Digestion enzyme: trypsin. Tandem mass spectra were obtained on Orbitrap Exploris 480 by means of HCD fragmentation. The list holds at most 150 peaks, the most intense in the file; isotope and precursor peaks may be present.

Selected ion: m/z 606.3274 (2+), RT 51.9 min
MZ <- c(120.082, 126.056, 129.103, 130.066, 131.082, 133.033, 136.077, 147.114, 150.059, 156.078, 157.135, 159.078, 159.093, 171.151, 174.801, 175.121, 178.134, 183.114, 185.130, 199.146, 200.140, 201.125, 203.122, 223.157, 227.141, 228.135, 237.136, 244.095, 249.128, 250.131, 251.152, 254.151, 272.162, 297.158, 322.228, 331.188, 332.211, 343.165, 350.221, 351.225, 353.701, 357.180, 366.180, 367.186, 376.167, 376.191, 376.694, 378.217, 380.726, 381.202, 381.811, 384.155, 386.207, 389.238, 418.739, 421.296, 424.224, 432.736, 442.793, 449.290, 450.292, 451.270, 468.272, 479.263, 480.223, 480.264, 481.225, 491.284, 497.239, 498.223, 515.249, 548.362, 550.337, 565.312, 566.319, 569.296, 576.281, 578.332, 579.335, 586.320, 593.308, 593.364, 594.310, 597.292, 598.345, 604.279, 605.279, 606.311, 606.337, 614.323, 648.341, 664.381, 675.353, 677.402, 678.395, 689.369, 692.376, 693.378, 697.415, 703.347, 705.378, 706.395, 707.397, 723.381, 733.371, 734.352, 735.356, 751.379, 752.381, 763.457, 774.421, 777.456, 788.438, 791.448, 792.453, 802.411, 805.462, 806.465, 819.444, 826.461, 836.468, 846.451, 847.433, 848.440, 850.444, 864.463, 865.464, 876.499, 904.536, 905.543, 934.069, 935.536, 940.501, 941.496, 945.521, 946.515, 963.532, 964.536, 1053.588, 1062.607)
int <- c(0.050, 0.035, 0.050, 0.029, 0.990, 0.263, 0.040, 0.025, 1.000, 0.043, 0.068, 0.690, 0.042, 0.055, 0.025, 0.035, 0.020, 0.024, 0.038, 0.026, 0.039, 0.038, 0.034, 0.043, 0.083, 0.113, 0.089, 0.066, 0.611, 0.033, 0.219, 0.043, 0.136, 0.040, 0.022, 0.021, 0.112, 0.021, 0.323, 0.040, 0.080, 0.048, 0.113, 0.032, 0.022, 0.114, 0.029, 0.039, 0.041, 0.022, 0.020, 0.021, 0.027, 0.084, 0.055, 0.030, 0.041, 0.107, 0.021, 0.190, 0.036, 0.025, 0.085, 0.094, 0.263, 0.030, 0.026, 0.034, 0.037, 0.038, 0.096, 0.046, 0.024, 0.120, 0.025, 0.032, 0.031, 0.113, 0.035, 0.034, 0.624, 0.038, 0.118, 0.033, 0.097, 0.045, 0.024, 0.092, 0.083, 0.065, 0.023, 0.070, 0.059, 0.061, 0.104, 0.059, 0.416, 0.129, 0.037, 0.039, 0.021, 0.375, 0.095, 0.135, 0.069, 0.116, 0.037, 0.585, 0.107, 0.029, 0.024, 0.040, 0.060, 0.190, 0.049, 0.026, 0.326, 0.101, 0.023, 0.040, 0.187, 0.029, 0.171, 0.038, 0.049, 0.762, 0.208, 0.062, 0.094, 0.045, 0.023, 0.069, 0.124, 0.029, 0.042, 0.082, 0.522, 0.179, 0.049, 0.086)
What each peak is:
| m/z | ion |
|---|---|
| 150.059 | y1 +M |
| 249.128 | y2 +V |
| 598.345 | y5 +HLV |
| 697.415 | y6 +V |
| 826.461 | y7 +E |
| 940.501 | y8 +N |
| 1053.588 | y9 +L |
| 159.078 | b2 +SA |
| 272.162 | b3 +L |
| 386.207 | b4 +N |
| 515.249 | b5 +E |
| 614.323 | b6 +V |
| 751.379 | b7 +H |
| 376.191 | b7 2+ |
| 864.463 | b8 +L |
| 432.736 | b8 2+ |
| 963.532 | b9 +V |
| 1062.607 | b10 +V |
| 254.151 | b3-H2O |
| 497.239 | b5-H2O |
| 498.223 | b5-NH3 |
| 597.292 | b6-NH3 |
| 733.371 | b7-H2O |
| 734.352 | b7-NH3 |
| 846.451 | b8-H2O |
| 847.433 | b8-NH3 |
| 424.224 | b8-NH3 2+ |
| 945.521 | b9-H2O |
| 946.515 | b9-NH3 |
| 131.082 | a2 |
| 586.320 | a6 |
| 723.381 | a7 |
| 836.468 | a8 |
| 935.536 | a9 |
| 157.135 | internal AL-CO |
| 171.151 | internal VV-CO |
| 185.130 | internal AL |
| 199.146 | internal VV |
| 200.140 | internal LN-CO |
| 223.157 | internal HL-CO |
| 228.135 | internal LN |
| 237.136 | internal VH |
| 244.095 | internal NE |
| 251.152 | internal HL |
| 343.165 | internal NEV |
| 350.221 | internal VHL |
| 357.180 | internal LNE |
| 366.180 | internal EVH |
| 449.290 | internal VHLV |
| 479.263 | internal EVHL |
| 480.223 | internal NEVH |
| 250.131 | y2 isotope |
| 351.225 | internal VHL isotope |
| 367.186 | internal EVH isotope |
| 376.694 | b7 2+ isotope |
| 450.292 | internal VHLV isotope |
| 480.264 | internal EVHL isotope |
| 481.225 | internal NEVH isotope |
| 735.356 | b7-NH3 isotope |
| 752.381 | b7 isotope |
| 848.440 | b8-NH3 isotope |
| 865.464 | b8 isotope |
| 941.496 | y8 isotope |
| 964.536 | b9 isotope |
ID: SALNEVHLVVM, high, 99%
Modified residues: none
Theoretical neutral mass: 1210.6380 Da
Share of listed intensity explained: 64%
Precursor neutral mass: 1210.640 Da
Order taken from the database: S1-A2